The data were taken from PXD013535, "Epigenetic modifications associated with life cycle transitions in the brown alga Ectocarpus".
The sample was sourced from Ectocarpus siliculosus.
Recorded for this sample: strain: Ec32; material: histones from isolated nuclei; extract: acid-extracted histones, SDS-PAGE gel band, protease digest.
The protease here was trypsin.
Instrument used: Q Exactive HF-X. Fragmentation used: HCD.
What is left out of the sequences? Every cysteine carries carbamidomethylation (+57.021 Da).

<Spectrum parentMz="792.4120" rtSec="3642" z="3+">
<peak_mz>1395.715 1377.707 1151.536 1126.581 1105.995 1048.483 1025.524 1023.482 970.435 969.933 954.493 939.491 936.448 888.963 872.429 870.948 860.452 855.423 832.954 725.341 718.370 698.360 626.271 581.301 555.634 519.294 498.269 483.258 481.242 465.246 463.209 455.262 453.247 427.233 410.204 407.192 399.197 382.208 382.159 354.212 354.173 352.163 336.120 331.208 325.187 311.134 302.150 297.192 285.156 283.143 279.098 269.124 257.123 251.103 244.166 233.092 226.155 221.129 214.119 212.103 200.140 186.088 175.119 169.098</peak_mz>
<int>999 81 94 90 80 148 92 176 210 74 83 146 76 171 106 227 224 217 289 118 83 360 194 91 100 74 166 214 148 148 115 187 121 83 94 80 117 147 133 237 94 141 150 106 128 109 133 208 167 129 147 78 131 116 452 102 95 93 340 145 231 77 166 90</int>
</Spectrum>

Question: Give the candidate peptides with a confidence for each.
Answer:
1. AAAANVTGPGGIPTATAVHLDDVEK [99%]

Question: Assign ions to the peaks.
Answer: {"y6": 718.370, "y7": 855.423, "y8": 954.493, "y9": 1025.524, "y10": 1126.581, "y13": 1395.715, "y13^2+": 698.360, "y17^2+": 860.452, "y18^2+": 888.963, "y19^2+": 939.491, "b3": 214.119, "b4": 285.156, "b5": 399.197, "b6": 498.269, "y13-H2O": 1377.707, "b6-NH3": 481.242, "b7-H2O": 581.301, "internal GPG": 212.103, "internal AAN": 257.123, "internal GPGG": 269.124, "internal PGGI": 325.187, "internal VHLD": 465.246}

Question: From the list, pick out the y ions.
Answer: y6, y7, y8, y9, y10, y13, y17, y18 and y19.